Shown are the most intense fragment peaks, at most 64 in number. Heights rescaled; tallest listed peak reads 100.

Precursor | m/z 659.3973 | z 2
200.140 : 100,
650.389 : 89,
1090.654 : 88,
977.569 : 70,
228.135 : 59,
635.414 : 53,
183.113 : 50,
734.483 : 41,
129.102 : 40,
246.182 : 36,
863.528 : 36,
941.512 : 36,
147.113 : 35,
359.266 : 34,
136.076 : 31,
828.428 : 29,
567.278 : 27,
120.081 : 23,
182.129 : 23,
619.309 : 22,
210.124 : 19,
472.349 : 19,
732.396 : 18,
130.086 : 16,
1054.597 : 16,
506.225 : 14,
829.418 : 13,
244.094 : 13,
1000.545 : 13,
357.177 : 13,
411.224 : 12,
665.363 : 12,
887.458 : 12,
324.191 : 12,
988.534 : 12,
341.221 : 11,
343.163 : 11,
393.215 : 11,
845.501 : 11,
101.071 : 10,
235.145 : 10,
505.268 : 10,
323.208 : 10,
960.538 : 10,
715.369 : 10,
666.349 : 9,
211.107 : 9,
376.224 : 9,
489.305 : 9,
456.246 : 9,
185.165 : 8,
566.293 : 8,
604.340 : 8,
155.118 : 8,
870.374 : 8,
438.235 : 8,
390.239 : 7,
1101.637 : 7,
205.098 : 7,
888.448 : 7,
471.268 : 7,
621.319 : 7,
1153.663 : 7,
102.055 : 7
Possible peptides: {"QVLNEVYIIVK": "99%"}
Molecular formula: C62H104N14O17
Monoisotopic mass: 1316.7704 Da
Precursor error: +7.3 ppm
Cleavages seen: 9 of 10
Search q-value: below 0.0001
Taxon: Methanococcus maripaludis
Measured neutral mass: 1316.780 Da
Order taken from the database: Q1-V2
Peak labels:
200.140 : 100 "a2",
650.389 : 89 "parent-H2O(2+)",
1090.654 : 88 "y9",
977.569 : 70 "y8",
228.135 : 59 "b2",
635.414 : 53 "y5",
183.113 : 50 "none",
734.483 : 41 "y6",
129.102 : 40 "y1-H2O",
246.182 : 36 "y2",
863.528 : 36 "y7",
941.512 : 36 "b8-H2O",
147.113 : 35 "y1",
359.266 : 34 "y3",
136.076 : 31 "imm. Y",
828.428 : 29 "b7-H2O",
567.278 : 27 "b5-NH3",
120.081 : 23 "none",
182.129 : 23 "none",
619.309 : 22 "none",
210.124 : 19 "b2-H2O",
472.349 : 19 "y4",
732.396 : 18 "none",
130.086 : 16 "y1-NH3",
1054.597 : 16 "b9-H2O",
506.225 : 14 "internal NEVY",
829.418 : 13 "b7-NH3",
244.094 : 13 "internal NE",
1000.545 : 13 "none",
357.177 : 13 "internal LNE",
411.224 : 12 "none",
665.363 : 12 "b6-H2O",
887.458 : 12 "none",
324.191 : 12 "b3-NH3",
988.534 : 12 "none",
341.221 : 11 "b3",
343.163 : 11 "internal NEV",
393.215 : 11 "none",
845.501 : 11 "none",
101.071 : 10 "a1",
235.145 : 10 "none",
505.268 : 10 "internal EVYI",
323.208 : 10 "b3-H2O",
960.538 : 10 "y8-NH3",
715.369 : 10 "none",
666.349 : 9 "b6-NH3",
211.107 : 9 "b2-NH3",
376.224 : 9 "internal VYI",
489.305 : 9 "internal VYII",
456.246 : 9 "internal VLNE",
185.165 : 8 "none",
566.293 : 8 "b5-H2O",
604.340 : 8 "none",
155.118 : 8 "none",
870.374 : 8 "none",
438.235 : 8 "b4-NH3",
390.239 : 7 "internal YII",
1101.637 : 7 "none",
205.098 : 7 "none",
888.448 : 7 "none",
471.268 : 7 "none",
621.319 : 7 "none",
1153.663 : 7 "b10-H2O",
102.055 : 7 "imm. E"

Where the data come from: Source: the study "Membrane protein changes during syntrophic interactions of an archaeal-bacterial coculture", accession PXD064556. The study covers Nitratidesulfovibrio vulgaris str. Hildenborough and Methanococcus maripaludis S2. Sample conditions: treatment: monoculture; material: whole cells; medium: CCMA medium, anaerobic, 37 °C; time: stationary phase. The proteins were cleaved with trypsin. MS/MS on Orbitrap Exploris 480, fragmentation by HCD.